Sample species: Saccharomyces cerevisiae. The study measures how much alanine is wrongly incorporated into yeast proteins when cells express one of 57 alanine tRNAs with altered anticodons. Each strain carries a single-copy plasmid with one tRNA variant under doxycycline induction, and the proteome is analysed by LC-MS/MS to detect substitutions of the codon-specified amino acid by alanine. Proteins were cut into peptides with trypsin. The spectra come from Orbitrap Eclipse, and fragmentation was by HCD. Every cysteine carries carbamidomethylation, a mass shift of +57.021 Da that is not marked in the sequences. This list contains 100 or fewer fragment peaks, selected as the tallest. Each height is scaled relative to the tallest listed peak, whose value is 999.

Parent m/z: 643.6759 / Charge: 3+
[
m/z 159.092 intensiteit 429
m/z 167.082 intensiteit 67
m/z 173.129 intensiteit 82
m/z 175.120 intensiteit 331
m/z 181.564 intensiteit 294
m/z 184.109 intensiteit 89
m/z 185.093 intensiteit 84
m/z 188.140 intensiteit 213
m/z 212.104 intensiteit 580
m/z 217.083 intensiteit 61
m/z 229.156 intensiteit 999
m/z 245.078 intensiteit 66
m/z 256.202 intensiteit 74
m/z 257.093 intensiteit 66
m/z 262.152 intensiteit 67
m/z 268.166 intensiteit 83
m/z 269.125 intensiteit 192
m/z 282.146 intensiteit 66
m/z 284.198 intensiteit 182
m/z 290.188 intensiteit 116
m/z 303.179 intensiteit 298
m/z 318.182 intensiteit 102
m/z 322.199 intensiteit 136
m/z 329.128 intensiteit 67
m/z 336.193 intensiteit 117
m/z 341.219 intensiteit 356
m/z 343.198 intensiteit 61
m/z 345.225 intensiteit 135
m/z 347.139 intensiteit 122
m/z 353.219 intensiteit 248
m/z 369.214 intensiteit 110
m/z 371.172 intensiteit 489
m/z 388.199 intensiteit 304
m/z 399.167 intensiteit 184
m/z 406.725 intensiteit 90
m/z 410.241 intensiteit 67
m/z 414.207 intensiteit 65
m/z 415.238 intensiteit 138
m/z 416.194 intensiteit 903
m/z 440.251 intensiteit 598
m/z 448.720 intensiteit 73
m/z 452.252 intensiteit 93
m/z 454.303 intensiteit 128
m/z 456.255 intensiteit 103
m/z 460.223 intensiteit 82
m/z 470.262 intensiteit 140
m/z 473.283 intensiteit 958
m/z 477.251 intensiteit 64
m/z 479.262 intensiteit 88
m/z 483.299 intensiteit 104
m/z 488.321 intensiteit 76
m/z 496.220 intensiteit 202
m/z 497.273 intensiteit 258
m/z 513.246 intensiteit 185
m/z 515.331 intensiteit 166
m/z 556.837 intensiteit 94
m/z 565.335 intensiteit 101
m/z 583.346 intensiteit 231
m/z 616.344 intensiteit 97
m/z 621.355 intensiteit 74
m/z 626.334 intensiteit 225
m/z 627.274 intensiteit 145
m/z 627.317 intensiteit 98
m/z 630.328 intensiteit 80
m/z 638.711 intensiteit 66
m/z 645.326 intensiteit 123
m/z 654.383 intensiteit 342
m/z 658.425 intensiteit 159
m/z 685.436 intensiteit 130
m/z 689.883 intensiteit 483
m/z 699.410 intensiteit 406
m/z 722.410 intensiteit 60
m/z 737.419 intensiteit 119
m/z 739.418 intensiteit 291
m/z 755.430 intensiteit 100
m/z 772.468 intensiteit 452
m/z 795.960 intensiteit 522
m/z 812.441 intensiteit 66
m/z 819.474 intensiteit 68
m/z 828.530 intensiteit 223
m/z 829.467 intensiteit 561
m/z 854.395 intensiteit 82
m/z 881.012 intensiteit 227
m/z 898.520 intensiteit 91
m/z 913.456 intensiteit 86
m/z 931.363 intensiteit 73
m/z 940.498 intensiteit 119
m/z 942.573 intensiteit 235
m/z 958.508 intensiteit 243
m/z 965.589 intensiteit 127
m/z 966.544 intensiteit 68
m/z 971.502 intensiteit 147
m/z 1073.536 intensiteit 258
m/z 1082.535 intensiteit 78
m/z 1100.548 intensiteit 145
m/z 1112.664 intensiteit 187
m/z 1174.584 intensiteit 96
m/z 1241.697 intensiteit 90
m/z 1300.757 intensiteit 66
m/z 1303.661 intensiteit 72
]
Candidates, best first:
  K[+42.0106]PTTLATTDEWK[+42.0106]K[+42.0106]QR: 85%
  something else: 15%
Mods: acetylation on K1, acetylation on K12 and acetylation on K13
Calculated mass: 1928.0003 Da
Mass error: +2.9 ppm
Bond coverage: 13 of 14
From protein: Centromere-binding protein 1 (CBF1, P17106)
Protein positions: 209-223
Residues the ladder does not order: K1-P2
Matched peaks: [(159.092, "W immonium"), (175.120, "y1"), (268.166, "b2"), (303.179, "y2"), (322.199, "y4^2+"), (341.219, "a3"), (369.214, "b3"), (406.725, "y5-NH3^2+"), (415.238, "y5^2+"), (452.252, "b4-H2O"), (456.255, "y3-NH3"), (470.262, "b4"), (473.283, "y3"), (477.251, "b9-H2O^2+"), (565.335, "b5-H2O"), (583.346, "b5"), (654.383, "b6"), (737.419, "b7-H2O"), (755.430, "b7"), (812.441, "y5-NH3"), (829.467, "y5"), (940.498, "y6-H2O"), (958.508, "y6"), (971.502, "b9"), (1073.536, "y7"), (1082.535, "b10-H2O"), (1100.548, "b10"), (1174.584, "y8")]